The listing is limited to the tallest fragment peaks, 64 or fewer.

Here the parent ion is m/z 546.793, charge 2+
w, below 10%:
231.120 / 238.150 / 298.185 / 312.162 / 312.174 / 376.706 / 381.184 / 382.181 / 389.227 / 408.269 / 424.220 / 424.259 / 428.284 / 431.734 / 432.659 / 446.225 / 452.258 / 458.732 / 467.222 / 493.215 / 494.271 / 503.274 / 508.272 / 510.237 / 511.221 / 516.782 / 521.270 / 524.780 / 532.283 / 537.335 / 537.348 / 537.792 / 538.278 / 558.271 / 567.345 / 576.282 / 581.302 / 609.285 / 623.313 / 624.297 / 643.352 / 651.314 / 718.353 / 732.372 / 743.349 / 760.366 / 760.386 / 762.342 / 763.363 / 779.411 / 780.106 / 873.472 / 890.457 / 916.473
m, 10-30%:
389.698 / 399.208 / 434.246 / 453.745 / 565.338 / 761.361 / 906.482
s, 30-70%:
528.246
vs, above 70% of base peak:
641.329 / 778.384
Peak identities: y(2) 312.174, y(3) 399.208, y(4) 528.246, y(5) 641.329, y(6) 778.384, y(6)²⁺ 389.698, y(7) 906.482, y(7)²⁺ 453.745, y(8)²⁺ 503.274, b(4) 452.258, b(5) 565.338, y(3)-NH3 382.181, y(4)-H2O 510.237, y(4)-NH3 511.221, y(5)-H2O 623.313, y(5)-NH3 624.297, y(5)-H2O²⁺ 312.162, y(6)-H2O 760.386, y(6)-NH3 761.361, y(6)-NH3²⁺ 381.184, y(8)-H2O²⁺ 494.271, b(4)-H2O 434.246, a(4) 424.259, a(5) 537.348, parent-H2O²⁺ 537.792, parent-NH3²⁺ 538.278, int HLES 467.222
Best match: SVKHLESHR
Estimated confidence: very high
PTMs: none
Calculated mass: 1091.5836 Da
Backbone bonds with an ion: 7 of 8
Precursor neutral mass: 1091.571 Da

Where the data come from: Digestion enzyme: trypsin. The peptides were measured on timsTOF Pro.